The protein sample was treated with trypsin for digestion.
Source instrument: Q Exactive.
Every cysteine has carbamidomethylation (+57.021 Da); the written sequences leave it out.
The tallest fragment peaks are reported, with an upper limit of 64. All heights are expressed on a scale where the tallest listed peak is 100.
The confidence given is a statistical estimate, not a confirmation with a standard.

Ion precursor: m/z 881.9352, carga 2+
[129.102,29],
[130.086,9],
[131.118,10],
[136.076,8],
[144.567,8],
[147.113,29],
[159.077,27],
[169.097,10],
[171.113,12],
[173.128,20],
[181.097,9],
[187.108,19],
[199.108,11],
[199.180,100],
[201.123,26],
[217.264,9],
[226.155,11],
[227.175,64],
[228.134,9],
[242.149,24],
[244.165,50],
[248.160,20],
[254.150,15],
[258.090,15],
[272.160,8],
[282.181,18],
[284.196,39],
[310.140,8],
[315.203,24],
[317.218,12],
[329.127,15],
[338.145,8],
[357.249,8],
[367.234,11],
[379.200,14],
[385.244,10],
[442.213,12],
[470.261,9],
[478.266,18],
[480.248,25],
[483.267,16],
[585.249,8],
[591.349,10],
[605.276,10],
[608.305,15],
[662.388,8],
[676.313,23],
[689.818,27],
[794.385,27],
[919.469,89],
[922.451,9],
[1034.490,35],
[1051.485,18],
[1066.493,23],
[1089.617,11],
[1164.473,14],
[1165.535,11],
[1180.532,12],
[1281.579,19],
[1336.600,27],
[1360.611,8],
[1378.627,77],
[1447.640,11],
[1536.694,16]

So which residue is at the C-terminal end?
That is lysine (K).

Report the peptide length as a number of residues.
It has 15 residues.

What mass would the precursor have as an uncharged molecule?
1761.856 Da, calculated as (m/z − 1.00728) × 2.

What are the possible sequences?
1. LLGTPTEEQWQTMTK [99%]

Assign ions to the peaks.
129.102 [y1-H2O], 130.086 [y1-NH3], 147.113 [y1], 159.077 [internal GT], 171.113 [internal LG], 181.097 [internal TP-H2O], 199.108 [internal TP], 199.180 [a2], 227.175 [b2], 248.160 [y2], 254.150 [internal LGT-H2O], 272.160 [internal LGT], 284.196 [b3], 357.249 [a4], 367.234 [b4-H2O], 379.200 [y3], 385.244 [b4], 480.248 [y4], 585.249 [internal PTEEQ], 608.305 [y5], 689.818 [y11²⁺], 794.385 [y6], 922.451 [y7], 1051.485 [y8], 1180.532 [y9], 1281.579 [y10], 1360.611 [y11-H2O], 1378.627 [y11], 1536.694 [y13]

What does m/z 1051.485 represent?
The identity of the m/z 1051.485 peak is y8: the last 8 residues (EQWQTMTK), charge 1+.